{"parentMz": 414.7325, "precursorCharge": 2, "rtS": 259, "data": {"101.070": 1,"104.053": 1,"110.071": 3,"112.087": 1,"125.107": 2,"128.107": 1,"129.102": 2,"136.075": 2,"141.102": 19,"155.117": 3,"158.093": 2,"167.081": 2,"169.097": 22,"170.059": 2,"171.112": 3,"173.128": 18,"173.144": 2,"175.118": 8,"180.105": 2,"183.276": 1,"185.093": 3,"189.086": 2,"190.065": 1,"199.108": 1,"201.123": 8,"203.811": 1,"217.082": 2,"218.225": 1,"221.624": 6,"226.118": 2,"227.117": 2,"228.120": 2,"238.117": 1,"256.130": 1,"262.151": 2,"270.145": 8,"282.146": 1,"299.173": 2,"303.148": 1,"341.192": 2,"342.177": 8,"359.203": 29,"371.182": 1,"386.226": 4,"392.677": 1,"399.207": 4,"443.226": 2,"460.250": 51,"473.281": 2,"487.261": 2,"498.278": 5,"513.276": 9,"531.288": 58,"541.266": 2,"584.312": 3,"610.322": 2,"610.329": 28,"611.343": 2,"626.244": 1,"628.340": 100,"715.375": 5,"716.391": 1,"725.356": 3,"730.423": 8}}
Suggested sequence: LSPATPSR
ID confidence: high
Modified residues: none | Chemical formula: C35H61N11O12 | Calculated monoisotopic mass: 827.4501 Da | Error: +0.4 ppm | Matched intensity: 83% | Bonds covered: 7 of 7 | Measured neutral mass: 827.450 Da | Order not shown by the fragments: none
Ion assignments: y6 = 628.34; y5 = 531.29; y4 = 460.25; y3 = 359.20; y6-H2O = 610.33; internal-PA = 169.10; internal-PA-CO = 141.10; a2 = 173.13; y5-H2O = 513.28; b2 = 201.12; internal-PAT = 270.15; y1 = 175.12; y3-NH3 = 342.18; y4-H2O^2 = 221.62; y7 = 715.38; internal-SP = 185.09; internal-TP-CO = 171.11; y4-NH3 = 443.23; y2 = 262.15; y3-H2O = 341.19; y1-NH3 = 158.09; internal-SP-H2O = 167.08; internal-SPA-H2O = 238.12; internal-SPA = 256.13; internal-TP = 199.11; immonium R-NH3 = 112.09

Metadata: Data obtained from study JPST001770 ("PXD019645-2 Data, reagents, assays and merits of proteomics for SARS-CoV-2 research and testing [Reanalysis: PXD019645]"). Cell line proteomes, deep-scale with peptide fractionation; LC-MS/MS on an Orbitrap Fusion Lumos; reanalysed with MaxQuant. Proteolysis was carried out with trypsin. Instrument = Orbitrap Fusion Lumos.